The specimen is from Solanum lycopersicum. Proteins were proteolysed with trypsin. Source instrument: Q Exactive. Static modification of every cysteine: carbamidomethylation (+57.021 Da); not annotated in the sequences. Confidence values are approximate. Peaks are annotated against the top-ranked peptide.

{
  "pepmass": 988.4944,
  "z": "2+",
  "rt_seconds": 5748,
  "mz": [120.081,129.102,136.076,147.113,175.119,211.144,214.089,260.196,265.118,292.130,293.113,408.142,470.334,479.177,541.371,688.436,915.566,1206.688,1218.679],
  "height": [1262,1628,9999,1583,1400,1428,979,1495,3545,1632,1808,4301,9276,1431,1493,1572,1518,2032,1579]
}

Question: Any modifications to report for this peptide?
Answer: Negative.

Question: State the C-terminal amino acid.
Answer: K = lysine.

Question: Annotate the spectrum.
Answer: {"147.113": "y1 +K", "260.196": "y2 +I", "470.334": "y4 +PL", "541.371": "y5 +A", "688.436": "y6 +F", "915.566": "y8 +NI", "1206.688": "y10 +YQ", "293.113": "b2 +YE", "408.142": "b3 +D", "479.177": "b4 +A", "129.102": "y1-H2O", "265.118": "a2", "211.144": "internal PL", "292.130": "internal YQ", "120.081": "imm F", "136.076": "imm Y"}

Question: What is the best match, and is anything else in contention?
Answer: YEDAYQYQNIFAPLIK
Assignment confidence: 0.99

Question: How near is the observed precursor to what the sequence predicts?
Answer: The m/z calculates to 988.4936, so the error is +0.8 ppm.

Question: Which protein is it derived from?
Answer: Uncharacterized protein (LOC101257199, A0A3Q7HRK9), residues 314 to 329; the same sequence is also encoded elsewhere (other genes: 1).

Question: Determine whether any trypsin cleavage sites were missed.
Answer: Missed cleavages: none.

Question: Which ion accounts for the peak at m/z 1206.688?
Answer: The ion y10 accounts for m/z 1206.688: the last 10 residues (YQNIFAPLIK), charge 1+.